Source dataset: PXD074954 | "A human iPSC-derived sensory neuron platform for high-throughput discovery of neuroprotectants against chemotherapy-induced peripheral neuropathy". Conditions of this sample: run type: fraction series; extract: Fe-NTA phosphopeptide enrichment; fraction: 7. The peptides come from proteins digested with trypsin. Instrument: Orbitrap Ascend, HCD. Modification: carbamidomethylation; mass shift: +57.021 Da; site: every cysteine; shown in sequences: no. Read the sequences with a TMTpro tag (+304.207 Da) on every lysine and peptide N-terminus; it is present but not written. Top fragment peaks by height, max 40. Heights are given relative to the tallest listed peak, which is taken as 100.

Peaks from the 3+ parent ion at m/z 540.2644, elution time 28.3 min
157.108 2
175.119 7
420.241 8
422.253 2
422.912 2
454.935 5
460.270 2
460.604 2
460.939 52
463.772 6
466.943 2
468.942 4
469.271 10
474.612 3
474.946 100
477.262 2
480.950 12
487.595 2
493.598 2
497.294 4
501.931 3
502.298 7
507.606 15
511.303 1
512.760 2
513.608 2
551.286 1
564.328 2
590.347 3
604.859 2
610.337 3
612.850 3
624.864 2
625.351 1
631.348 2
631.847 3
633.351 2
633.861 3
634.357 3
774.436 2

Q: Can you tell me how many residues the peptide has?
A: Residue count: 10.

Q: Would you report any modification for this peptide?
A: Yes. The peptide carries the following: phosphorylation on T6 and phosphorylation on S8.

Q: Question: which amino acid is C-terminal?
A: R = arginine.

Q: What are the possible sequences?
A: DGLPRT(ph)PS(ph)RR (prob. 99%)

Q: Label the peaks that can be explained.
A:
507.606	prec-98^3
420.241	b1
175.119	y1
463.772	b6-98^2
497.294	y4-98
590.347	b3
477.262	b2
157.108	y1-18
422.253	b5^2
512.760	b6^2
551.286	y9-98^2

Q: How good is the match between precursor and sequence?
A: The theoretical value, m/z 540.2644, yields a relative error of 0.0 ppm.

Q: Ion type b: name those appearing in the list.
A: b1, b2, b3, b5 and b6.

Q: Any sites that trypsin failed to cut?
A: It contains 2, located after R5 and R9.

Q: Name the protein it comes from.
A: Serine/arginine repetitive matrix protein 2 (SRRM2, Q9UQ35), residues 1429 to 1438.